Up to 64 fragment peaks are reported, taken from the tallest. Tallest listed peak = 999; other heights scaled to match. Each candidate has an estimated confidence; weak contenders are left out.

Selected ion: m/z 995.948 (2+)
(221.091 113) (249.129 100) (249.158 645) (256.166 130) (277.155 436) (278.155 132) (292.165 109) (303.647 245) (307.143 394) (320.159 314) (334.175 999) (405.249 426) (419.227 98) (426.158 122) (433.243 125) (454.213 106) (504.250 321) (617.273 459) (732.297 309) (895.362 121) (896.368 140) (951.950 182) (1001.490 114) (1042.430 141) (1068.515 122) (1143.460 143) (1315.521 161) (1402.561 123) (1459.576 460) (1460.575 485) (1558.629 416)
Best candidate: IYGVVGSGDTFYDYFC(cam)K
Confidence: 99%
Modified residues: carbamidomethylation on C16 | Elemental formula: C93H127N19O28S | Monoisotopic mass: 1989.8819 Da | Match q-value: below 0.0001 | Protein match: Flavodoxin (IGS65_001860, A0AAX1K3W4) | Observed mass: 1989.881 Da | Order not shown by the fragments: I1-Y2, G8-T10, C16-K17
Fragment ions:
int(YG)	221.091
a2	249.158
int(GVV)	256.166
b2	277.155
y2	307.143
int(YGV)	320.159
b3	334.175
a4	405.249
int(YGVV)	419.227
b4	433.243
y3	454.213
y4	617.273
y5	732.297
y6	895.362
y7	1042.430
y10	1315.521
y11	1402.561
y12	1459.576
y12 isotope	1460.575
y13	1558.629

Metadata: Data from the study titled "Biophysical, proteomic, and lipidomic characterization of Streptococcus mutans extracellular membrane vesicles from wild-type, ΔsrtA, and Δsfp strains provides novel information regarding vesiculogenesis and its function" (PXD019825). The material is from Streptococcus mutans serotype C. The sample: material: cytoplasmic membrane; medium: Terleckyj defined medium; genotype: sfp deletion. Protease for the digest: trypsin. Instrument | Q Exactive HF.